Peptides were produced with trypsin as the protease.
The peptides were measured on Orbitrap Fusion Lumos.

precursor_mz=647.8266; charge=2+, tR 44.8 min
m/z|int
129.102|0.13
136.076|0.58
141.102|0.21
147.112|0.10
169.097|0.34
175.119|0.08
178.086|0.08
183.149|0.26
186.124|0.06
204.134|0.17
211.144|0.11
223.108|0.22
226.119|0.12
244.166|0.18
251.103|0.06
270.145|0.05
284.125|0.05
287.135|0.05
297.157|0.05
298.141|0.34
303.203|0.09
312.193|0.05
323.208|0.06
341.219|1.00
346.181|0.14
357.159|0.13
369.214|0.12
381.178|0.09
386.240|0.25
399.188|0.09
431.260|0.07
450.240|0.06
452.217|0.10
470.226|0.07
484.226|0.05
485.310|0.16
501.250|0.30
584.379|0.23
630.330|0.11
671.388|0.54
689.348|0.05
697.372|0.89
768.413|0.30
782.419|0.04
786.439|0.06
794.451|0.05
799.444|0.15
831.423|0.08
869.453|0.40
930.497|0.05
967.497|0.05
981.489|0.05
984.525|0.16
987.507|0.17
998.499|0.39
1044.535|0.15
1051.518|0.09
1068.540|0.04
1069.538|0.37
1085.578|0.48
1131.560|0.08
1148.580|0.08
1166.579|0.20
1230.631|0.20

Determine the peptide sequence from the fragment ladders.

The precursor has m/z 647.8266 and charge 2+, which gives a neutral mass of 1293.639 Da.

Reading the y ions from the C-terminus, with water plus a proton (19.018) as the start:
y1 147.112: +128.094 = K
y2 244.166: +97.054 = P
y3 341.219: +97.053 = P
y4 501.250: +160.031 = C(+57.02)
y6 697.372: +196.122 = a gap that could be P + V
y7 768.413: +71.041 = A
y8 869.453: +101.040 = T
y9 998.499: +129.046 = E
y10 1069.538: +71.039 = A
y11 1166.579: +97.041 = P
From the end of the y ladder to the whole peptide (MH+): 128.07 = a gap that could be Q, or A + G

b series, read from the N-terminus, beginning at a proton (1.007):
b? 226.119: +225.112 = a gap that could be P + Q
b? 297.157: +71.038 = A

Partial sequence: (128.07 Da)PAETA(196.122 Da)C[Carbamidomethyl]PPK.

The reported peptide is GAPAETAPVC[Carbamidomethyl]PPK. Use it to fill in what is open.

GA accounts for the 128.07 gap (calc. 128.059).
PV accounts for the 196.122 gap (calc. 196.121).
The peptide's calculated mass is 1293.639 Da.

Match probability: 0.99
Marked peaks: y1-H2O at 129.10; y1 at 147.11; b3 at 226.12; y2 at 244.17; int(TAP) at 270.15; b4 at 297.16; int(PAE) at 298.14; y3-H2O at 323.21; y3 at 341.22; int(PVC[Carbamidomethyl]) at 357.16; int(TAPV) at 369.21; int(PAET) at 399.19; int(PAETA) at 470.23; y4-NH3 at 484.23; y4 at 501.25; y6 at 697.37; y7 at 768.41; y8 at 869.45; y9 at 998.50; y10-H2O at 1051.52; y10 at 1069.54; y11-H2O at 1148.58; y11 at 1166.58